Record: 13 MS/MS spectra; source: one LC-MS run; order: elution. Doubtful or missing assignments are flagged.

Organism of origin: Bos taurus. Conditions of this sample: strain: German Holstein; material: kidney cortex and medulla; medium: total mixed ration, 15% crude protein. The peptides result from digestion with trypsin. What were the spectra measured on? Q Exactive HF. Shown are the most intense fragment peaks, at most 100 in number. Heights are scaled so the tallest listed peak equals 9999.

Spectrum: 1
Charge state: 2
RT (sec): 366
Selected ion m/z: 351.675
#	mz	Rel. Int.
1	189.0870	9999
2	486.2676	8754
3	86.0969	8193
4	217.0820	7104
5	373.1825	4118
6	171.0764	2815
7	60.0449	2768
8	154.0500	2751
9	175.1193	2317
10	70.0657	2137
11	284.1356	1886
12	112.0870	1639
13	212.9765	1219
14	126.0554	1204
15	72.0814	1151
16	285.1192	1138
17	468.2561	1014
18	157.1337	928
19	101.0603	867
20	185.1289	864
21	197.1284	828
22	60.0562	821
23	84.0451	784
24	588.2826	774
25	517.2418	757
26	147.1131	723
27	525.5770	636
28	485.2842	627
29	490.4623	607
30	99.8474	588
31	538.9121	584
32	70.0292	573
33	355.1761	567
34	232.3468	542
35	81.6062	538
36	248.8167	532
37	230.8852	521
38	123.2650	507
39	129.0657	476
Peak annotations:
147.1131,y1 +K
486.2676,y5
217.0820,b2 +ES
189.0870,a2
60.0449,S immonium
70.0657,P immonium
84.0451,E-H2O immonium
Proposed peptide: ESGPGQK (35%)

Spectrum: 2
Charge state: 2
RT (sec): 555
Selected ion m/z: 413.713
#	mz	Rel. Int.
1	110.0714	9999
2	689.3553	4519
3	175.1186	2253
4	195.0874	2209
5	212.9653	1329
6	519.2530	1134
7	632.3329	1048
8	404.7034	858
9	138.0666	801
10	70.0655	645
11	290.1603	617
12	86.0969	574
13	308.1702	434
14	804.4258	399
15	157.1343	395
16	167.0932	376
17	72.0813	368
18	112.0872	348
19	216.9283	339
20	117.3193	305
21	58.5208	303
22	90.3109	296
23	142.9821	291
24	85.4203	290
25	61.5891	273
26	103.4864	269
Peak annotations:
175.1186,y1 +R
519.2530,y4 +SQE
632.3329,y5 +L
689.3553,y6 +G
195.0874,b2 +HG
308.1702,b3 +L
290.1603,b3-H2O
167.0932,a2
404.7034,p-H2O^2+
86.0969,L/I immonium
110.0714,H immonium
112.0872,R-NH3 immonium
Proposed peptide: HGLSQER (99%)
Chemical formula: C33H55N13O12
Theoretical neutral mass: 825.4093 Da
Backbone bonds with an ion: 4 of 6

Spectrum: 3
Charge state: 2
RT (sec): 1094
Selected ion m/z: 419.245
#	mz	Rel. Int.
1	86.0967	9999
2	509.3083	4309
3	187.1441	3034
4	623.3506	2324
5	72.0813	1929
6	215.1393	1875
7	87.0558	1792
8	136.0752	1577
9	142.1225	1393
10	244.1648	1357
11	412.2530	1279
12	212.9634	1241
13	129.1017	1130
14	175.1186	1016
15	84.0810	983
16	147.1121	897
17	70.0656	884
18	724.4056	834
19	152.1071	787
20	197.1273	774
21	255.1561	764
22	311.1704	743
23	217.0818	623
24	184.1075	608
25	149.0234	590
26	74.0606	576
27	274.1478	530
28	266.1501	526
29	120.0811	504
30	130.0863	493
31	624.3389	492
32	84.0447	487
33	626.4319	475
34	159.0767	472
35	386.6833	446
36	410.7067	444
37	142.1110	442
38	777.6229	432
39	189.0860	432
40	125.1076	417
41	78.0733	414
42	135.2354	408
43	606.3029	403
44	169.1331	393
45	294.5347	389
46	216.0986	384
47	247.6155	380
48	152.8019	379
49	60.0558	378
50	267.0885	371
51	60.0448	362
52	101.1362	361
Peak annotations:
147.1121,y1 +K
244.1648,y2 +P
412.2530,y4 +PA
509.3083,y5 +P
255.1561,y5^2+
623.3506,y6 +N
724.4056,y7 +T
215.1393,b2 +LT
129.1017,y1-H2O
130.0863,y1-NH3
197.1273,b2-H2O
311.1704,b3-H2O
187.1441,a2
216.0986,internal TN
266.1501,internal PPA
70.0656,P immonium
74.0606,T immonium
84.0810,K-NH3 immonium
86.0967,L/I immonium
87.0558,N immonium
Proposed peptide: LTNPPAPK (99%)
Chemical formula: C38H64N10O11
Theoretical neutral mass: 836.4756 Da
Backbone bonds with an ion: 6 of 7

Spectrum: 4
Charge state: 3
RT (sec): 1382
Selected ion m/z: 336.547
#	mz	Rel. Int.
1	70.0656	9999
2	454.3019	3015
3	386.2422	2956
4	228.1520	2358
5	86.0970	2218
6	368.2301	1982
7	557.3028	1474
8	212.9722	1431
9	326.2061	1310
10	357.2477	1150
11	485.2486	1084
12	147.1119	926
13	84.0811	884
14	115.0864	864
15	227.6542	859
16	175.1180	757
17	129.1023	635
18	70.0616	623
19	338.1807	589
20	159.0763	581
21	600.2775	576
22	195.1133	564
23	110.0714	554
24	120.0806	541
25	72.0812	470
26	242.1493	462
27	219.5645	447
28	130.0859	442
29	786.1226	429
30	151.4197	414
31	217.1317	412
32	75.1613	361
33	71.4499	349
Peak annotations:
147.1119,y1 +K
357.2477,y3 +PI
454.3019,y4 +P
227.6542,y4^2+
386.2422,b4
242.1493,b5^2+ +P
129.1023,y1-H2O
130.0859,y1-NH3
368.2301,b4-H2O
195.1133,internal PP
70.0656,P immonium
72.0812,V immonium
84.0811,K-NH3 immonium
86.0970,L/I immonium
Proposed peptide: KAVSPAPPIK (99%)
Chemical formula: C47H82N12O12
Theoretical neutral mass: 1006.6175 Da
Backbone bonds with an ion: 5 of 9

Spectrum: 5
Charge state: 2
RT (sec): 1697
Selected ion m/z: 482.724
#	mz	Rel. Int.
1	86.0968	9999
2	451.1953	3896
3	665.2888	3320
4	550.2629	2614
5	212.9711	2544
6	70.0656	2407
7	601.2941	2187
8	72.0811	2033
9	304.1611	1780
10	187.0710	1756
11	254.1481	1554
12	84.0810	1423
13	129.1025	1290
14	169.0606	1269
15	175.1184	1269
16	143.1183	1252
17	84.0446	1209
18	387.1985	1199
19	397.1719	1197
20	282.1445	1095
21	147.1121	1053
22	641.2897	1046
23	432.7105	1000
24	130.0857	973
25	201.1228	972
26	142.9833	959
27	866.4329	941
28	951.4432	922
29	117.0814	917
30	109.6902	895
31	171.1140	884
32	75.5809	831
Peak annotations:
175.1184,y1 +R
304.1611,y2 +E
451.1953,y3 +M(ox)
550.2629,y4 +V
665.2888,y5 +D
187.0710,b2 +EG
387.1985,y3-CH4SO
601.2941,y5-CH4SO
169.0606,b2-H2O
282.1445,b3-H2O
397.1719,b4-H2O
143.1183,internal GL-CO
171.1140,internal GL
72.0811,V immonium
84.0446,E-H2O immonium
86.0968,L/I immonium
Proposed peptide: EGLDVM(ox)ER (99%)
Chemical formula: C38H65N11O16S
Theoretical neutral mass: 963.4331 Da
Backbone bonds with an ion: 6 of 7

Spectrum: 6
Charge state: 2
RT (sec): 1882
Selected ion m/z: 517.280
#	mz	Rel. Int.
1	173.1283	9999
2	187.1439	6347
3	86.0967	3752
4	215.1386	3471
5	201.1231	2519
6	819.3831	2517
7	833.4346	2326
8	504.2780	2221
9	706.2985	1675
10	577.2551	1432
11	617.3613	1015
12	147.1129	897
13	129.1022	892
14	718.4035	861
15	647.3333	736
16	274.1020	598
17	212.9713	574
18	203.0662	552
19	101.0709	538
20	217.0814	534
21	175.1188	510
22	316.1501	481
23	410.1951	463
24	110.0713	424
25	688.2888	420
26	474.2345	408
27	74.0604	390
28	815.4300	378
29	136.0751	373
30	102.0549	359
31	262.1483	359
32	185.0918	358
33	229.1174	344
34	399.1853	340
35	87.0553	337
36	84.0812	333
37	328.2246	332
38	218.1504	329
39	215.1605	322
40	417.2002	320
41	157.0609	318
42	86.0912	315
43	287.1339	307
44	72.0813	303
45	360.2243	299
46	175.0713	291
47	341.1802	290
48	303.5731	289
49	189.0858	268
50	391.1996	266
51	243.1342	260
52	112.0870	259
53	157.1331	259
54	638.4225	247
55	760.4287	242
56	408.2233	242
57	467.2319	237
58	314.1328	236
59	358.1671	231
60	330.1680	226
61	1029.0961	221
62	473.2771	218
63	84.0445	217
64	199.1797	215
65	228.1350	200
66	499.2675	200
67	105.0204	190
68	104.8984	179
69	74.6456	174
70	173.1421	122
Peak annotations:
147.1129,y1 +K
218.1504,y2 +A
360.2243,y4 +AA
504.2780,y6 +GS
617.3613,y7 +L
718.4035,y8 +T
833.4346,y9 +D
201.1231,b2 +SI
316.1501,b3 +D
417.2002,b4 +T
129.1022,y1-H2O
815.4300,y9-H2O
399.1853,b4-H2O
173.1283,a2
189.0858,internal DT-CO
217.0814,internal DT
229.1174,internal ID
287.1339,internal GSAA
330.1680,internal IDT
74.0604,T immonium
84.0812,K-NH3 immonium
86.0967,L/I immonium
Proposed peptide: SIDTLGSAAAK (99%)
Chemical formula: C43H76N12O17
Theoretical neutral mass: 1032.5451 Da
Backbone bonds with an ion: 7 of 10
Further peaks fit a co-eluting peptide: TLLEGEESR [z=2] - y1 175.1188, b2 215.1386, b3 328.2246, y5 577.2551, y6 706.2985, y7 819.3831

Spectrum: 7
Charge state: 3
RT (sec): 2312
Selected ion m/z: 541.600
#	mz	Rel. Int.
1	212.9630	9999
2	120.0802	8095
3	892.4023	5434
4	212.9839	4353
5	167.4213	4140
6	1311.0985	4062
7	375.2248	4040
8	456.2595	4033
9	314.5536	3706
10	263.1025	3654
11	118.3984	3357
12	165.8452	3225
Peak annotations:
375.2248,y3 +LDK
892.4023,y7
456.2595,b4
120.0802,b2-H2O^2+
Proposed peptide: KQQAQFDEC(pam)VLDK (90%)
Chemical formula: C69H111N19O24S
Theoretical neutral mass: 1621.7770 Da
Backbone bonds with an ion: 3 of 12

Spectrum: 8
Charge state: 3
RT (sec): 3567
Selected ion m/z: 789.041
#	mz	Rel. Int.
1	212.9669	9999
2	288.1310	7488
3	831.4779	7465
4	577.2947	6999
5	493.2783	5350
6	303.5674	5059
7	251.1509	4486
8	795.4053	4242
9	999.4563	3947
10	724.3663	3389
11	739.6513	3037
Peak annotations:
577.2947,y6
724.3663,y7 +F
795.4053,y8 +A
999.4563,y10 +GM(ox)
251.1509,b2 +HL
493.2783,b4 +IE
831.4779,b7 +PLQ
Proposed peptide: HLIEPLQYDEQGM(ox)AFSTGQGK (90%)
Chemical formula: C103H157N27O35S
Theoretical neutral mass: 2364.1056 Da
Backbone bonds with an ion: 7 of 20

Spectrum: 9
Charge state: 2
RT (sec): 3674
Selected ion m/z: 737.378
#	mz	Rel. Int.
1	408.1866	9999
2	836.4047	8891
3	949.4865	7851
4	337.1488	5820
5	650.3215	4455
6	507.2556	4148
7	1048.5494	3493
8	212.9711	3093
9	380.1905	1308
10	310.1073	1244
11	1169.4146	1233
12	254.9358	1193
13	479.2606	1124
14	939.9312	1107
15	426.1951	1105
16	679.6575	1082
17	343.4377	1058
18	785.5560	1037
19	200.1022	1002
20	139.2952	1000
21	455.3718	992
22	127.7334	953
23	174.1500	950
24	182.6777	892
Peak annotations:
650.3215,y6
836.4047,y7 +W
949.4865,y8 +I
1048.5494,y9 +V
426.1951,b5
337.1488,b4-H2O
408.1866,b5-H2O
507.2556,b6-H2O
200.1022,internal AGA
Proposed peptide: EPAGAVIWGYGTPR (90%)
Chemical formula: C68H100N18O19
Theoretical neutral mass: 1472.7412 Da
Backbone bonds with an ion: 4 of 13

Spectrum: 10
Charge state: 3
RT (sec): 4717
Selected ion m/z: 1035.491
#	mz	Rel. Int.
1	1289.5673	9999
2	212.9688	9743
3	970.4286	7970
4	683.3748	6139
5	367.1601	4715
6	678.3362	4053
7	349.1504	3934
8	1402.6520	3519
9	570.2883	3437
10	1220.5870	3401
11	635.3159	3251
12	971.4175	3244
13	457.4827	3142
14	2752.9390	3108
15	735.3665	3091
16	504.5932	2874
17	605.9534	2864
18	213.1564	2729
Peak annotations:
635.3159,y6
970.4286,y9 +YGD
1289.5673,y12 +GYV
1402.6520,y13 +I
570.2883,b6
683.3748,b7 +I
367.1601,y7-NH3^2+
Proposed peptide: ALADAQIPYSAVEQAC(pam)IGYVYGDSTSGQR (60%)

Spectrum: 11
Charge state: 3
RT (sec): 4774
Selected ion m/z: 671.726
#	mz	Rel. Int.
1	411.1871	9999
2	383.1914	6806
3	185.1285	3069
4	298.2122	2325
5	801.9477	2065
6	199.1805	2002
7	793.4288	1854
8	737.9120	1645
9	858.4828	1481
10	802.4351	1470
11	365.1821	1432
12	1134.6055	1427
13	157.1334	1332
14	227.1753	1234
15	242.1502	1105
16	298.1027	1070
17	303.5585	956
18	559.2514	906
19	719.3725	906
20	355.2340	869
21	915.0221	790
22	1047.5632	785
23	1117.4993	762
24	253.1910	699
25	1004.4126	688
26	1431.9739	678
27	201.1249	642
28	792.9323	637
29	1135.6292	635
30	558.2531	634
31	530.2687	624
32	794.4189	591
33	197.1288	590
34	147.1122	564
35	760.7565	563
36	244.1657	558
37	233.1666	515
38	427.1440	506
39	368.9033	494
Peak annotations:
719.3725,y6
1047.5632,y9 +SIK
1134.6055,y10 +S
737.9120,y13^2+ +LQV
801.9477,y14^2+ +Q
858.4828,y15^2+ +I
915.0221,y16^2+ +L
185.1285,b2 +LA
298.2122,b3 +L
792.9323,y14-H2O^2+
793.4288,y14-NH3^2+
157.1334,a2
355.2340,internal LIQ
Proposed peptide: LALIQLQVSSIKSENLTR (90%)
Chemical formula: C88H157N25O28
Theoretical neutral mass: 2012.1630 Da
Backbone bonds with an ion: 7 of 17

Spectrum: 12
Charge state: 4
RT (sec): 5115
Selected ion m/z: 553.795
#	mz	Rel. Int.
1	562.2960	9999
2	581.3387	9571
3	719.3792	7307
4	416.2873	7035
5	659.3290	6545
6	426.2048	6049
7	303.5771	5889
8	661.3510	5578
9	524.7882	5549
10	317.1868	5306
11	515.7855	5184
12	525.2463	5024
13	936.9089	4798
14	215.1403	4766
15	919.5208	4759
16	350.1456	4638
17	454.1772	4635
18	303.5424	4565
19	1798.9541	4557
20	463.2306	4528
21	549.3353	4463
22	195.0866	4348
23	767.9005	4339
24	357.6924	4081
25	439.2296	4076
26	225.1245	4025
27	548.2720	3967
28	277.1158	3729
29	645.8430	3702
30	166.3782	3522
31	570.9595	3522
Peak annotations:
416.2873,y4
919.5208,y8
524.7882,y9^2+ +E
581.3387,y10^2+ +I
645.8430,y11^2+ +E
719.3792,y12^2+ +F
463.2306,b4
562.2960,b5 +V
515.7855,y9-H2O^2+
767.9005,y13-NH3^2+
350.1456,internal PHD
Proposed peptide: LPHDVVNFEIELM(ox)KDLGVK (90%)
Chemical formula: C100H162N24O30S
Theoretical neutral mass: 2211.1609 Da
Backbone bonds with an ion: 8 of 18

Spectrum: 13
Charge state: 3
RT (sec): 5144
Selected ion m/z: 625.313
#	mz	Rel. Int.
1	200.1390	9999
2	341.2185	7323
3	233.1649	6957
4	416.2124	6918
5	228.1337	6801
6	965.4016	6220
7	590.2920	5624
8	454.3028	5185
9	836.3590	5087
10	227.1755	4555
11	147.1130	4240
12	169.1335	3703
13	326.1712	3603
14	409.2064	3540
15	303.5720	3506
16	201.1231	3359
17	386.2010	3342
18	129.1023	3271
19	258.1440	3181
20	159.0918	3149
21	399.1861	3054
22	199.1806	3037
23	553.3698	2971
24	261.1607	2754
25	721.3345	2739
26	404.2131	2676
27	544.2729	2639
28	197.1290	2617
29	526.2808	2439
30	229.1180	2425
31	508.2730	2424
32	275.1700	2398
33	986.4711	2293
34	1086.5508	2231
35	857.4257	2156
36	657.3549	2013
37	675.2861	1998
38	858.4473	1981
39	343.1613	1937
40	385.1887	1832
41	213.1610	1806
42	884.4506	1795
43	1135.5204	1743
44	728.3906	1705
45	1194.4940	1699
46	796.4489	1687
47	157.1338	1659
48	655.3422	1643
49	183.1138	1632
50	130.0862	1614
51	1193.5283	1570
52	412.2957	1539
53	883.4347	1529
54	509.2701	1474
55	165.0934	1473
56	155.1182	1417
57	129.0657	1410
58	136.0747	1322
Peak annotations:
147.1130,y1 +K
275.1700,y2 +Q
404.2131,y3 +E
590.2920,y4 +W
721.3345,y5 +M
836.3590,y6 +D
965.4016,y7 +E
1193.5283,y9 +DL
228.1337,b2 +NI
341.2185,b3 +L
454.3028,b4 +L
553.3698,b5 +V
796.4489,b7 +QD
129.1023,y1-H2O
130.0862,y1-NH3
258.1440,y2-NH3
386.2010,y3-H2O
200.1390,a2
199.1806,internal IL-CO
201.1231,internal DL-CO
213.1610,internal LV
227.1755,internal IL
229.1180,internal DL
343.1613,internal VQD
159.0918,W immonium
Proposed peptide: NILLVQDLEDMWEQK (90%)
Chemical formula: C83H132N20O27S
Theoretical neutral mass: 1872.9292 Da
Backbone bonds with an ion: 13 of 14